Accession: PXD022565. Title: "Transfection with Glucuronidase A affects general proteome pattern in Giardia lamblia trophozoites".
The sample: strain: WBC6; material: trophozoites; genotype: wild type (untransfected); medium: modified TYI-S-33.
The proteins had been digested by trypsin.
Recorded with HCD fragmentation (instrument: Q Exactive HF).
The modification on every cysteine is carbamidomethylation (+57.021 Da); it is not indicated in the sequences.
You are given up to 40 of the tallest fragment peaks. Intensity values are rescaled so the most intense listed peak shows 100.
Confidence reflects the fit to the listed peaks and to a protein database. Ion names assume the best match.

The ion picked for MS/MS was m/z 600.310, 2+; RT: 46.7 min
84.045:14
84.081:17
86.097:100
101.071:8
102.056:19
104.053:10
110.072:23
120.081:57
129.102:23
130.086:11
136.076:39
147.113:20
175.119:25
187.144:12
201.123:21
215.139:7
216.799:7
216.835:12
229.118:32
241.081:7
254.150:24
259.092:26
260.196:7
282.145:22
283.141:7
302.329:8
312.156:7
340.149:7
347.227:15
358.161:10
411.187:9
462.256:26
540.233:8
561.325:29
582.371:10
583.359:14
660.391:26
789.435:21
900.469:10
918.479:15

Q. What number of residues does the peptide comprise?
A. It contains 11 residues.

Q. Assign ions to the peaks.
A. 147.113 is y1 | 260.196 is y2 | 347.227 is y3 | 462.256 is y4 | 561.325 is y5 | 660.391 is y6 | 789.435 is y7 | 918.479 is y8 | 282.145 is b3 | 411.187 is b4 | 540.233 is b5 | 129.102 is y1-H2O | 130.086 is y1-NH3 | 900.469 is y8-H2O | 84.045 is a1 | 254.150 is a3 | 201.123 is internal-SL | 229.118 is internal-VE | 241.081 is internal-EE-H2O | 259.092 is internal-EE | 340.149 is internal-VEE-H2O | 358.161 is internal-VEE | 84.081 is K-NH3 immonium | 86.097 is L/I immonium | 101.071 is Q immonium | 102.056 is E immonium

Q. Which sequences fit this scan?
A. [-17.0265]-QAVEEVVDSLK - 0.99

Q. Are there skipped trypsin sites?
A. Count: 0.